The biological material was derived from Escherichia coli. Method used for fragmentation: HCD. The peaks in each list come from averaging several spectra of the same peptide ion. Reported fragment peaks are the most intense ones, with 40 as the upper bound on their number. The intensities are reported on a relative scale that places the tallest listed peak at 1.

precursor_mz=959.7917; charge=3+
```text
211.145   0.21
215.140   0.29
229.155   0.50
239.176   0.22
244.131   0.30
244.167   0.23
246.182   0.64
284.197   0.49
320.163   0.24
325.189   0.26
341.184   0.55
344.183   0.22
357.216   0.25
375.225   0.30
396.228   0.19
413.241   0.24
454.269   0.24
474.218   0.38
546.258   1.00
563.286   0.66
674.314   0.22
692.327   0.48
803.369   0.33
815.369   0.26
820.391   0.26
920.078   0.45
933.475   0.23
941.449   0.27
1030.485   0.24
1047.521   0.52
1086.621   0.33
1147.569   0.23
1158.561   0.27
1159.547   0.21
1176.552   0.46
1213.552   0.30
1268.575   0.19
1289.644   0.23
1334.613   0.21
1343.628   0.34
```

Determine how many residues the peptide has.
Residues: 25.

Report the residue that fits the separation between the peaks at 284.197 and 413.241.
Gap of 129.044 observed, consistent with residue mass 129.043 for glutamate (E).

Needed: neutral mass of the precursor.
The value is 2876.353 Da, the product of (m/z − 1.00728) and 3.

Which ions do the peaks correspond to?
y2 246.182; y3 375.225; y5 563.286; y6 692.327; y7 820.391; y8 933.475; y9 1047.521; y10 1176.552; y11 1289.644; b3 284.197; b4 413.241; y2-17 229.155; y3-18 357.216; y5-17 546.258; y7-17 803.369; y9-17 1030.485; y10-18 1158.561; y10-17 1159.547

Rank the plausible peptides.
AVIESEN[+45.9877]SAERDQLLENLQEGMEVK - 0.99

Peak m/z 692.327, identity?
m/z: 692.327 | Ion: y6 | Description: the last 6 residues (EGMEVK), charge 1+

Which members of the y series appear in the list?
y2, y3, y5, y6, y7, y8, y9, y10 and y11.

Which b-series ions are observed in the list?
b3 and b4.